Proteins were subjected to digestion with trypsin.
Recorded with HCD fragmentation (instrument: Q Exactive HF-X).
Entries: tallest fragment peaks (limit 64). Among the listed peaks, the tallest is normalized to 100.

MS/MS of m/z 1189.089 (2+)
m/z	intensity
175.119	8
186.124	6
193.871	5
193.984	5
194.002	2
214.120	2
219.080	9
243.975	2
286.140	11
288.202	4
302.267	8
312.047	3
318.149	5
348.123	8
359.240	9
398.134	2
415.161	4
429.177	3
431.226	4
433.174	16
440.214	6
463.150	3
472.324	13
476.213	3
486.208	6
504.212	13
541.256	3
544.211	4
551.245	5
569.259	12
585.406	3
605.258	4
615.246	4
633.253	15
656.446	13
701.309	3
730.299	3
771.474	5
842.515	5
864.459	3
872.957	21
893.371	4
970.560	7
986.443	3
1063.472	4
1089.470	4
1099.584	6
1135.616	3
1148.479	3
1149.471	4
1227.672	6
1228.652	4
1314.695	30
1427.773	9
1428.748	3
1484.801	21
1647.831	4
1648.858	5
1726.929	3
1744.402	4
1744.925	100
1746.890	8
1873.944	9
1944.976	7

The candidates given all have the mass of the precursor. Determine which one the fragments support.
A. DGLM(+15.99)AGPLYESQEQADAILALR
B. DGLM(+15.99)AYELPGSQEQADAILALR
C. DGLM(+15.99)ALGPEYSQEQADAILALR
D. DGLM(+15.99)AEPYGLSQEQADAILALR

D

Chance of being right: 99%
Interpreted peaks: 175.119 is y1 | 219.080 is internal-M(+15.99)A | 286.140 is b3 | 288.202 is y2 | 318.149 is internal-GLM(+15.99) | 348.123 is internal-M(+15.99)AE | 359.240 is y3 | 415.161 is b4-H2O | 431.226 is internal-PYGL | 433.174 is b4 | 440.214 is b5-CH4SO | 472.324 is y4 | 476.213 is a5 | 486.208 is b5-H2O | 504.212 is b5 | 569.259 is b6-CH4SO | 585.406 is y5 | 605.258 is a6 | 615.246 is b6-H2O | 633.253 is b6 | 656.446 is y6 | 730.299 is b7 | 771.474 is y7 | 842.515 is y8 | 864.459 is y16-NH3²⁺ | 872.957 is y16²⁺ | 893.371 is b8 | 970.560 is y9 | 1063.472 is b10 | 1227.672 is y11 | 1314.695 is y12 | 1427.773 is y13 | 1484.801 is y14 | 1726.929 is y16-H2O | 1744.925 is y16 | 1873.944 is y17 | 1944.976 is y18